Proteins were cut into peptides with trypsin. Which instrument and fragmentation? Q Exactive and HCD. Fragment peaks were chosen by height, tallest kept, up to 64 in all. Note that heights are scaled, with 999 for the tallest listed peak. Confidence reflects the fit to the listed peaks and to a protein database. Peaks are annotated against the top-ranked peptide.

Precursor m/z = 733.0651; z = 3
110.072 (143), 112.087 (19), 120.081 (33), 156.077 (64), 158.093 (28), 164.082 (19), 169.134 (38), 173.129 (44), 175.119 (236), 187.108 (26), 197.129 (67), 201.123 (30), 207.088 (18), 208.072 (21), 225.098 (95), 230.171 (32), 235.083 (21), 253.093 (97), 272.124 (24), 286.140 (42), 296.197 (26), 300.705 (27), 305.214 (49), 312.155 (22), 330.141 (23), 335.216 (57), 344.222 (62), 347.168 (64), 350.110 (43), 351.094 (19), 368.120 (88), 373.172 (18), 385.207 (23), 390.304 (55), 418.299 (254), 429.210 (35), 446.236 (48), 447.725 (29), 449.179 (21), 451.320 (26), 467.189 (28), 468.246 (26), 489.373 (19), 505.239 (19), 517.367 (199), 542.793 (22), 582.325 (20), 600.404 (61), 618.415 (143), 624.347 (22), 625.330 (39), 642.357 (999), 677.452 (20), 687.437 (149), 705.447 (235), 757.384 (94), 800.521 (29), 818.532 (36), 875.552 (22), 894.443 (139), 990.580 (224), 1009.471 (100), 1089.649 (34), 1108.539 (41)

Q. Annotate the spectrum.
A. {"175.119": "y1", "347.168": "y3", "446.236": "y4", "642.357": "y6", "757.384": "y7", "894.443": "y8", "447.725": "y8^2", "1009.471": "y9", "505.239": "y9^2", "1108.539": "y10", "418.299": "b1", "517.367": "b2", "618.415": "b3", "705.447": "b4", "818.532": "b5", "875.552": "b6", "990.580": "b7", "1089.649": "b8", "158.093": "y1-NH3", "330.141": "y3-NH3", "429.210": "y4-NH3", "624.347": "y6-H2O", "625.330": "y6-NH3", "600.404": "b3-H2O", "687.437": "b4-H2O", "800.521": "b5-H2O", "390.304": "a1", "489.373": "a2", "677.452": "a4", "169.134": "PV-CO internal", "173.129": "VT-CO internal", "197.129": "PV internal", "201.123": "VT internal", "225.098": "N[Deamidated]H-CO internal", "253.093": "N[Deamidated]H internal", "272.124": "GDV internal", "286.140": "IGD internal", "296.197": "PVV internal", "312.155": "DPV internal", "368.120": "N[Deamidated]HD internal", "373.172": "SIGD internal", "385.207": "IGDV internal", "467.189": "VN[Deamidated]HD internal", "468.246": "PVVGD internal", "110.072": "Imm-H", "112.087": "Imm-R-NH3", "305.214": "cleaved tag"}

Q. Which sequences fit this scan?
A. [TMTpro]-LVTSIGDVVN[Deamidated]HDPVVGDR - 99%

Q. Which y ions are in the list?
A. y1, y3, y4, y6, y7, y8, y9 and y10.

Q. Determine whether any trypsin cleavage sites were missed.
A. Zero.

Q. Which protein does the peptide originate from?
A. Glycogen phosphorylase, brain form (PYGB, P11216), residues 623 to 640.